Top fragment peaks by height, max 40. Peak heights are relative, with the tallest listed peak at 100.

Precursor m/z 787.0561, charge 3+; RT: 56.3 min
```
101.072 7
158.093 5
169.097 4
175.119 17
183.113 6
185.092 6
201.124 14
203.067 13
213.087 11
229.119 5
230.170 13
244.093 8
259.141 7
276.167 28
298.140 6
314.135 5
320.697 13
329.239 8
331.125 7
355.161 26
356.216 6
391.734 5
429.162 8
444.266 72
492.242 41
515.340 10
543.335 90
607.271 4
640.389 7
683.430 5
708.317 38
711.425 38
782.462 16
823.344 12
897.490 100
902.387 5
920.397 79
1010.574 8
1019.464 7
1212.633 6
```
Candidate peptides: {"[+229.1629]-VDVPAADLSDQVPDTDSETR": 0.99}
Chemical formula: C95[13C]4H160N25[15N]O40
Monoisotopic mass: 2358.1390 Da
Mass error: +3.2 ppm
Backbone bonds with an ion: 17 of 19
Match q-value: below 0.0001
Protein: Complement C3 (C3, P01027)
Residues: 960-979
Taxon: Mus musculus
Measured neutral mass: 2358.146 Da
Marked peaks: 175.119 -> y1, 276.167 -> y2, 492.242 -> y4, 607.271 -> y5, 708.317 -> y6, 823.344 -> y7, 920.397 -> y8, 1019.464 -> y9, 329.239 -> b1, 444.266 -> b2, 543.335 -> b3, 640.389 -> b4, 711.425 -> b5, 782.462 -> b6, 897.490 -> b7, 1010.574 -> b8, 1212.633 -> b10, 158.093 -> y1-NH3, 259.141 -> y2-NH3, 902.387 -> y8-H2O, 515.340 -> a3, 683.430 -> a5, 169.097 -> int PA, 183.113 -> int LS-H2O, 185.092 -> int PD-CO, 201.124 -> int LS, 203.067 -> int SD, 213.087 -> int PD, 229.119 -> int DL, 244.093 -> int DQ, 314.135 -> int PDT, 331.125 -> int SDQ, 355.161 -> int PAAD, 429.162 -> int PDTD, 101.072 -> Q immonium, 230.170 -> tag ion

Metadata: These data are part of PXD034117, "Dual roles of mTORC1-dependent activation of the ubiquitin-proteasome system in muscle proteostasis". Sample source (organism): Mus musculus. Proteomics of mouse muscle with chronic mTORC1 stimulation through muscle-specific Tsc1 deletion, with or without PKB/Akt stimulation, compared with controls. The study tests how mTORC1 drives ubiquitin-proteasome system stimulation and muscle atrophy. Recorded for this sample: material: skeletal muscle. Proteins were proteolysed with trypsin. For these measurements the instrument was Q Exactive HF.